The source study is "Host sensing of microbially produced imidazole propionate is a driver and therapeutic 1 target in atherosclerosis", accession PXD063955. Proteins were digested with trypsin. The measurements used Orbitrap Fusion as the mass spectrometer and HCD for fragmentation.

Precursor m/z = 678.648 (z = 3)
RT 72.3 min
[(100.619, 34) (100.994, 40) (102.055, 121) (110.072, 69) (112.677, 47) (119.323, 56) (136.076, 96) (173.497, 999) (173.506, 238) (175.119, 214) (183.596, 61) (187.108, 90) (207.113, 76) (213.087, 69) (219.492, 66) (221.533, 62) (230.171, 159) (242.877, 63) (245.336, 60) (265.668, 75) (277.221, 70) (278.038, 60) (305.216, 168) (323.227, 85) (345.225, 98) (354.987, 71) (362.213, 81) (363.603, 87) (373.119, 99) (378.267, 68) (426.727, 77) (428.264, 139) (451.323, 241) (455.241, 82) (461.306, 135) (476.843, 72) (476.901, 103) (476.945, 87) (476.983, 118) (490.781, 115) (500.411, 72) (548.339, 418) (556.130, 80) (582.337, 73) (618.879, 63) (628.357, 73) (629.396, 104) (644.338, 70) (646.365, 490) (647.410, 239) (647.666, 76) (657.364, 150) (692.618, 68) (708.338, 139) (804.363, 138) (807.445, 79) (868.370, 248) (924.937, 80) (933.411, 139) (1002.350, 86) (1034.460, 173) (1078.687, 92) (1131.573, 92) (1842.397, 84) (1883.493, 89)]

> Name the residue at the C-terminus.
Residue: arginine (R).

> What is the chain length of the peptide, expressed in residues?
15 residues long.

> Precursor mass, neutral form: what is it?
2032.922 Da, which is the difference m/z − 1.00728 multiplied by 3.

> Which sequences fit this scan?
1. (tmtpro)-GVSVC(cam)ETEC(cam)TDM(ox)GLR (high)

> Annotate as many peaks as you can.
102.055,E immonium
175.119,y1+
305.216,intact tag
345.225,y3+
428.264,y4-CH4SO+
461.306,b2+
548.339,b3+
629.396,b4-H2O+
644.338,y6-CH4SO+
647.410,b4+
708.338,y6+
807.445,b5+
868.370,y7+
933.411,y8-CH4SO+
1034.460,y9-CH4SO+

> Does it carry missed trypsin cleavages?
There are none.

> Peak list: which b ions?
b2, b3, b4 and b5.

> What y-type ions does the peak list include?
y1, y3, y6 and y7.

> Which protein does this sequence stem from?
Mitochondrial amidoxime reducing component 2 (Mtarc2, Q922Q1), residues 70 to 84.